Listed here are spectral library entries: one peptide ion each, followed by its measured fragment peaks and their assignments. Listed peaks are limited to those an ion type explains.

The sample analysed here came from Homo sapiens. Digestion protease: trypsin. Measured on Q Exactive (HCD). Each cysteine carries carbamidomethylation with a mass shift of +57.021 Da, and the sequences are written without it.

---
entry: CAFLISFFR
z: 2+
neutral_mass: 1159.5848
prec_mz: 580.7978
mz: [86.097, 112.087, 120.081, 133.043, 158.092, 173.128, 175.118, 201.123, 204.080, 214.065, 232.074, 233.164, 261.159, 267.148, 295.144, 305.160, 322.187, 379.143, 382.172, 452.231, 556.286, 669.370, 782.454, 929.521]
I: [77, 4, 82, 35, 4, 5, 29, 5, 100, 5, 59, 12, 6, 5, 4, 21, 4, 65, 4, 4, 51, 59, 38, 44]
assignment: ["imm. L/I", "imm. R-NH3", "imm. F", "a1", "y1-NH3", "internal IS-CO", "y1", "internal IS", "a2", "b2-H2O", "b2", "internal FL-CO", "internal FL", "internal FF-CO", "internal FF", "y2-NH3", "y2", "b3", "internal SFF", "y3-NH3", "y4", "y5", "y6", "y7"]
Certainty: 0.99

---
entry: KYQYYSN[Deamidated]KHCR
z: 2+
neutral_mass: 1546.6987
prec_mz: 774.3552
mz: [136.075, 175.118, 274.154, 292.164, 472.206, 600.303, 715.325, 1128.489, 1419.602]
I: [14, 12, 11, 11, 13, 100, 13, 24, 20]
assignment: ["imm. Y", "y1", "b2-H2O", "b2", "y3", "y4", "y5", "y8", "y10"]
Certainty: 0.99

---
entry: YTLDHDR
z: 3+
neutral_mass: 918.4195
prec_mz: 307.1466
mz: [74.061, 86.097, 110.071, 112.087, 136.075, 158.092, 175.119, 187.144, 197.128, 214.105, 215.139, 225.098, 237.123, 253.093, 262.615, 263.106, 271.618, 273.119, 290.144, 328.161, 427.204, 542.231]
I: [14, 55, 13, 3, 100, 2, 24, 45, 4, 10, 2, 4, 5, 2, 5, 7, 8, 2, 18, 3, 22, 11]
assignment: ["imm. T", "imm. L/I", "imm. H", "imm. R-NH3", "imm. Y", "y1-NH3", "y1", "internal TL-CO", "internal TL-H2O", "y3++", "internal TL", "internal DH-CO", "a2", "internal DH", "y4-H2O++", "y4-NH3++", "y4++", "y2-NH3", "y2", "y5++", "y3", "y4"]
Certainty: 0.98